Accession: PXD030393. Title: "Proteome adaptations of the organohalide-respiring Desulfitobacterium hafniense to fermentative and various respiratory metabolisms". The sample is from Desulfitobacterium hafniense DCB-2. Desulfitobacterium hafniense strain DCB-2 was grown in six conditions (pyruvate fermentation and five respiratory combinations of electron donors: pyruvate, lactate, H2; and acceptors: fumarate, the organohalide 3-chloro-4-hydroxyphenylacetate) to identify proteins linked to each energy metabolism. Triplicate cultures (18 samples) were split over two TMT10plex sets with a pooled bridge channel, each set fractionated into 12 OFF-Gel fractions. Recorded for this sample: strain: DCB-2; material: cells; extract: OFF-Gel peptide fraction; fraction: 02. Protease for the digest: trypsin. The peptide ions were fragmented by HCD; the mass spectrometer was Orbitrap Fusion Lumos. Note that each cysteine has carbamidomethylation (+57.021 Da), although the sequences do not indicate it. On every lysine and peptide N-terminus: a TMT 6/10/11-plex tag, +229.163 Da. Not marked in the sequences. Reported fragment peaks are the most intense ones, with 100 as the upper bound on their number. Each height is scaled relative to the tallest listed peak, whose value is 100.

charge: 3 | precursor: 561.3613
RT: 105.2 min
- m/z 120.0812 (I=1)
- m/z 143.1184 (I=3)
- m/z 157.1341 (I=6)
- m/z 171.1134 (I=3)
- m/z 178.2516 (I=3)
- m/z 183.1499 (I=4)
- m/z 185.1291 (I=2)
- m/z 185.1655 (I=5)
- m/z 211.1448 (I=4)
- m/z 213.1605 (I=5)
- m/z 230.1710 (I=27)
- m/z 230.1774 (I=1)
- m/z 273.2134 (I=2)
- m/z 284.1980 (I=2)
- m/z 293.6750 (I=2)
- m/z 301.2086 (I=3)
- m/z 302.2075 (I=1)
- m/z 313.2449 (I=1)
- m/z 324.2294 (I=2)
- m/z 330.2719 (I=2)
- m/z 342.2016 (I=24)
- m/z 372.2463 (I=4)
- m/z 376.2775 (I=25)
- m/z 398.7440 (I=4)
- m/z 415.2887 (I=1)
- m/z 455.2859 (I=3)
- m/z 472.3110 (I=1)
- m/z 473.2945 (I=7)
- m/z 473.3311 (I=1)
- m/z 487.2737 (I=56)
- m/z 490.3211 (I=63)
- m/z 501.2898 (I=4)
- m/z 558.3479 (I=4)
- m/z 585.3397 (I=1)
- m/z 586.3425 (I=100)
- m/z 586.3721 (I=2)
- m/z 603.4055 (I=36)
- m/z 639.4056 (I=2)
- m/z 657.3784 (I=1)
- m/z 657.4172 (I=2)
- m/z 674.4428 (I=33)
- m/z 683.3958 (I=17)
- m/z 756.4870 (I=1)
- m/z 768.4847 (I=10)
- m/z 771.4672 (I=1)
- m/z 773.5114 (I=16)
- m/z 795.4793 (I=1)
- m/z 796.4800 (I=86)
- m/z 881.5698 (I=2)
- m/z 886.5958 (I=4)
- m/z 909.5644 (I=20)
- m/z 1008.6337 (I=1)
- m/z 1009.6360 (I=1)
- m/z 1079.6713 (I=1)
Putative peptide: AADVPIIVAINK [near certain]
Modified residues: only the fixed ones | Elemental formula: C72[13C]8H138N16[15N]2O20 | Matched intensity: 91% | Cleavages seen: 11 of 11 | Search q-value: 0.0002 | From protein: Translation initiation factor IF-2 (infB, Q24UI6) | Residues: 570-581 | Species: Desulfitobacterium hafniense | Residues whose order the peaks leave open: none
Interpreted peaks:
586.3425 b_4
796.4800 b_6
490.3211 y_2
487.2737 b_3
603.4055 y_3
674.4428 y_4
230.1710 tag ion
376.2775 y_1
909.5644 b_7
683.3958 b_5
773.5114 y_5
768.4847 a_6
473.2945 y_2-NH3
157.1341 int AI-CO
213.1605 int IV
185.1655 int IV-CO
183.1499 int PI-CO
211.1448 int PI
558.3479 a_4
886.5958 y_6
372.2463 b_2
301.2086 b_1
171.1134 int VA
143.1184 int VA-CO
881.5698 a_7
284.1980 int IVA
324.2294 int PII
657.4172 y_4-NH3
273.2134 a_1
185.1291 int AI
1009.6360 b_8 13C
1008.6337 b_8
756.4870 y_5-NH3
472.3110 y_2-H2O
302.2075 y_3++
1079.6713 b_9